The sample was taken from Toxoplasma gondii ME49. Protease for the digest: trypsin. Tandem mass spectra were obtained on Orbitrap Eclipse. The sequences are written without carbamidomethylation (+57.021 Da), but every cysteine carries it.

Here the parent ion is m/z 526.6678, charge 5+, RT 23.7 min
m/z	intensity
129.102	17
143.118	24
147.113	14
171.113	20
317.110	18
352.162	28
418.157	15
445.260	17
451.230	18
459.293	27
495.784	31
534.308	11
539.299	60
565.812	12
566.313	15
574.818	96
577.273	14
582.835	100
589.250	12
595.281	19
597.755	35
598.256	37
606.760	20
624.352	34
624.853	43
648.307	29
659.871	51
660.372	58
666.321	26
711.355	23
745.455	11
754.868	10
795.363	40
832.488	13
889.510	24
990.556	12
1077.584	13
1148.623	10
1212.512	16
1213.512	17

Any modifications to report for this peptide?
The answer is no.

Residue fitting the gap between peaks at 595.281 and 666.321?
Subtraction gives 71.040, which matches the residue mass of alanine (A) (71.037).

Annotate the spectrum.
147.113 y1, 459.293 y4, 745.455 y7, 832.488 y8, 889.510 y9, 445.260 y9++, 990.556 y10, 495.784 y10++, 1077.584 y11, 539.299 y11++, 1148.623 y12, 574.818 y12++, 624.352 y13++, 659.871 y14++, 352.162 b3, 451.230 b4, 595.281 b6, 666.321 b7, 795.363 b8, 1212.512 b12, 606.760 b12++, 129.102 y1-H2O, 565.812 y12-H2O++, 577.273 b6-H2O, 648.307 b7-H2O, 597.755 b12-H2O++, 143.118 VA-CO internal, 171.113 VA internal, 317.110 SND internal, 418.157 TSND internal, 566.313 y12-H2O++ 13C, 598.256 b12-H2O++ 13C, 624.853 y13++ 13C, 660.372 y14++ 13C, 1213.512 b12 13C

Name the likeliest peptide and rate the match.
DVHVGSAETSNDVAVASTGSGTKPSKK [99%]